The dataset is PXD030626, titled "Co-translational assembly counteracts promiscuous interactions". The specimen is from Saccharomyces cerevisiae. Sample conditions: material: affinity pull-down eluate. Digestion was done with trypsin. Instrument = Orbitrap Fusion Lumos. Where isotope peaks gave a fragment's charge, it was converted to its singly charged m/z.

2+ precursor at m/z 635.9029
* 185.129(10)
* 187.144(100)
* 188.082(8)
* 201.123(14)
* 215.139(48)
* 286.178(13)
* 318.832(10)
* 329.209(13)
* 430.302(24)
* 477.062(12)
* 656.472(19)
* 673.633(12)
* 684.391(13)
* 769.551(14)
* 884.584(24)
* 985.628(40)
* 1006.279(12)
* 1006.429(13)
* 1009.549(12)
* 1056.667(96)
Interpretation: TLATDILIGLLK (99%)
Molecular formula: C59H107N13O17
Calculated monoisotopic mass: 1269.7908 Da
Error: +0.4 ppm
Cleavages seen: 6 of 11
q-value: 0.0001
Source protein: Pre-mRNA-splicing factor ATP-dependent RNA helicase-like protein PRP2 (PRP2, P20095)
Organism: Saccharomyces cerevisiae
Measured neutral mass: 1269.791 Da
Order not fixed by the main ion series: T1-L2, G9-K12
Peak assignments: 430.302 (y4), 656.472 (y6), 769.551 (y7), 884.584 (y8), 985.628 (y9), 1056.667 (y10), 215.139 (b2), 286.178 (b3), 187.144 (a2), 185.129 (int(LA))